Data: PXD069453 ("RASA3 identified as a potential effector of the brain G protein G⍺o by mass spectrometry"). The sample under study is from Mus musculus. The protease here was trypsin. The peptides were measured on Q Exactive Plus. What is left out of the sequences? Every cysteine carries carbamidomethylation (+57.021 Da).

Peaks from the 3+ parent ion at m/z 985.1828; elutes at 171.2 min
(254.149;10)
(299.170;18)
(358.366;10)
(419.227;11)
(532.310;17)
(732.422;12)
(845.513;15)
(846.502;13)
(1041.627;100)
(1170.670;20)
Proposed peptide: ANLQDSGEQDELLKEIEPVLSILTGGGK (prob. 0.90)
PTMs: none
Calculated mass: 2952.5292 Da
Share of listed intensity explained: 86%
Cleavages seen: 7 of 27
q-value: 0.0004
Ions assigned:
(254.149;10) (?)
(299.170;18) (b3)
(358.366;10) (?)
(419.227;11) (y5)
(532.310;17) (y6)
(732.422;12) (y8)
(845.513;15) (y9)
(846.502;13) (?)
(1041.627;100) (y11)
(1170.670;20) (y12)